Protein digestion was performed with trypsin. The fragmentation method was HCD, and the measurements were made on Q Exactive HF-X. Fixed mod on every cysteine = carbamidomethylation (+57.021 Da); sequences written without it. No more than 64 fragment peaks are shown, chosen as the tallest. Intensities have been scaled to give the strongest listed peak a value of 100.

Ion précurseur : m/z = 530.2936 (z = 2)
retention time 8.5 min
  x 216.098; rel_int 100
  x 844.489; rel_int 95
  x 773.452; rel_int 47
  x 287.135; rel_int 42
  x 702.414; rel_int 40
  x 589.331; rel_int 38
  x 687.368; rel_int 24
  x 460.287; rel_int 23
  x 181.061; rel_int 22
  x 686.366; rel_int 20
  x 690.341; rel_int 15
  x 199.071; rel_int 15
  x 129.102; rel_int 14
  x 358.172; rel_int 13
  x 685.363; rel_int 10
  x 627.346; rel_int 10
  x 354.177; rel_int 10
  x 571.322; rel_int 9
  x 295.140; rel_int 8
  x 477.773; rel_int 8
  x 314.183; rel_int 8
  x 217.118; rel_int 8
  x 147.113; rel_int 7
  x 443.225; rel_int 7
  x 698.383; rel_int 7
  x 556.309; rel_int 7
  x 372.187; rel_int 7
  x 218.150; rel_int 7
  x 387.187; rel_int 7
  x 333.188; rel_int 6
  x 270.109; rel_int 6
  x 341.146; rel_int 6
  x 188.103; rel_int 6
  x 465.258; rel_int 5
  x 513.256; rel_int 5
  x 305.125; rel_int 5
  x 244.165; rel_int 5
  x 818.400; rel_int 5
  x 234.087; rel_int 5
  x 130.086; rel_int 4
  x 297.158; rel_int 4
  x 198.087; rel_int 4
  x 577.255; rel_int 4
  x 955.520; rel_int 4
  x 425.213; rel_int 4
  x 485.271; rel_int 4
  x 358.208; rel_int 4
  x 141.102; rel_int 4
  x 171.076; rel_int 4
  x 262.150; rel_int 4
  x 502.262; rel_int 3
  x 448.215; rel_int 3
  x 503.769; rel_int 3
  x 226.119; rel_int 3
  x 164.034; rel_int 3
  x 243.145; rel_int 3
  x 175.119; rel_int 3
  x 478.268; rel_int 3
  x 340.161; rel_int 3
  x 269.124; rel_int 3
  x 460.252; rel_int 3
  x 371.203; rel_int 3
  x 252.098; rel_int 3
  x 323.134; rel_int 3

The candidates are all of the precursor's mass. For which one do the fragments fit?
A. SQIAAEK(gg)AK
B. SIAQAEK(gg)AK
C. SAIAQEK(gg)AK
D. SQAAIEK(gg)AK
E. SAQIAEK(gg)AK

D, i.e. SQAAIEK(gg)AK.

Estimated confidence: 99%
Peak labels:
* 147.113 = y1
* 218.150 = y2
* 460.287 = y3
* 589.331 = y4
* 702.414 = y5
* 773.452 = y6
* 844.489 = y7
* 216.098 = b2
* 287.135 = b3
* 358.172 = b4
* 129.102 = y1-H2O
* 130.086 = y1-NH3
* 571.322 = y4-H2O
* 955.520 = y8-NH3
* 477.773 = y8-H2O++
* 478.268 = y8-NH3++
* 198.087 = b2-H2O
* 199.071 = b2-NH3
* 269.124 = b3-H2O
* 270.109 = b3-NH3
* 340.161 = b4-H2O
* 341.146 = b4-NH3
* 188.103 = a2
* 314.183 = internal K(gg)A
* 354.177 = internal EK(gg)-H2O
* 372.187 = internal EK(gg)
* 425.213 = internal EK(gg)A-H2O
* 443.225 = internal EK(gg)A
* 485.271 = internal IEK(gg)
* 556.309 = internal AIEK(gg)